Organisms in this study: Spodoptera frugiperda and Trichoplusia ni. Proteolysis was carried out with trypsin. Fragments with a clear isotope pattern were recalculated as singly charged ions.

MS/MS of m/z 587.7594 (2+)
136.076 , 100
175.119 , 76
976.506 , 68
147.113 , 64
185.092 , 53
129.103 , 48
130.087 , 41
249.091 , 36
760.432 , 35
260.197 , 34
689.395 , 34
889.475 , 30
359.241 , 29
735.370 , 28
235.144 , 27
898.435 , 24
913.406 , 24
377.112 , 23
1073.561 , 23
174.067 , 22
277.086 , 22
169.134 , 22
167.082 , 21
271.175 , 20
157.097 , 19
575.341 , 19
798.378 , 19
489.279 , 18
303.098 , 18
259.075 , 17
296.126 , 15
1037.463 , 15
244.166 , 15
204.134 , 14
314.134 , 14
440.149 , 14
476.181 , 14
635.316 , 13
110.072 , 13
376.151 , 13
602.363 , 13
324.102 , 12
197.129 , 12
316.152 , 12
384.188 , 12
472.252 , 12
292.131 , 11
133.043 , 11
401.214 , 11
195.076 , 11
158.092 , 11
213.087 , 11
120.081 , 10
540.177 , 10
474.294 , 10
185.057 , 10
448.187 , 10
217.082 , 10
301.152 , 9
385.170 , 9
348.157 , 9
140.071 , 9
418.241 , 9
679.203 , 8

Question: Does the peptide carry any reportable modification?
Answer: Yes - oxidation on M1 and carbamidomethylation on C4.

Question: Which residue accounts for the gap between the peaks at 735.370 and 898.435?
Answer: Taking the difference yields 163.065, in agreement with tyrosine (Y), residue mass 163.063.

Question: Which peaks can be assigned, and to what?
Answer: y1-H2O at 129.103 | y1-NH3 at 130.087 | imm C(cam) at 133.043 | imm Y at 136.076 | y1 at 147.113 | b2-CH4SO at 213.087 | a2 at 249.091 | b2-H2O at 259.075 | y2 at 260.197 | b2 at 277.086 | internal TDV at 316.152 | b3-CH4SO at 376.151 | internal C(cam)TD at 377.112 | b3 at 440.149 | y4 at 474.294 | internal C(cam)TDV at 476.181 | internal YC(cam)TD at 540.177 | y5 at 575.341 | y6 at 735.370 | y7 at 898.435

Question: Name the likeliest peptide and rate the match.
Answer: M(ox)EYC(cam)TDVLK
Estimated probability: 99%

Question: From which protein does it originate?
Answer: SFRICE_024302 (SFRICE_024302, A0A2H1WP45, Spodoptera frugiperda), residues 1466 to 1474; the same sequence is also encoded elsewhere (other genes: 2).

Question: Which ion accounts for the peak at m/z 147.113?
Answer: m/z 147.113 represents y1, namely the last residue (K), charge 1+.